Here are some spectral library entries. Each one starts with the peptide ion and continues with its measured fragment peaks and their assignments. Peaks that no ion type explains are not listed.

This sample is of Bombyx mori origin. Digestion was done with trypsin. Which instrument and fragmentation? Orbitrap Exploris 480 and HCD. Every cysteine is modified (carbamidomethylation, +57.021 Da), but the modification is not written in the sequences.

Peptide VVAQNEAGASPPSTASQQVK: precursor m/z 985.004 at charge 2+
[171.149, 8.53] a2
[199.145, 11.94] b2
[200.104, 5.95] int. AQ
[243.109, 3.05] int. QN
[244.093, 4.81] int. NE
[270.182, 4.18] b3
[299.172, 3.61] int. VAQ
[314.146, 4.65] int. AQN
[315.129, 5.12] int. NEA
[372.153, 3.84] int. QNE
[398.241, 4.27] b4
[443.189, 9.48] int. AQNE
[495.260, 3.38] b5-NH3
[502.301, 3.07] y4
[512.291, 2.41] b5
[589.334, 8.70] y5
[624.300, 6.20] b6-NH3
[641.334, 6.17] b6
[660.371, 6.05] y6
[712.369, 2.61] b7
[761.416, 4.66] y7
[769.385, 2.93] b8
[840.427, 3.24] b9
[848.451, 4.10] y8
[909.446, 2.77] b10-H2O
[910.430, 2.38] b10-NH3
[927.463, 3.59] b10
[945.503, 12.39] y9
[976.484, 4.88] p-NH3(2+)
[1024.547, 4.15] y10-H2O
[1025.536, 3.40] y10-NH3
[1042.556, 100.00] y10
[1129.587, 37.16] y11
[1200.623, 8.37] y12
[1257.647, 32.96] y13
[1328.685, 22.77] y14
[1439.721, 2.32] y15-H2O
[1457.728, 6.41] y15
[1571.767, 8.39] y16
Reliability: secure, 99%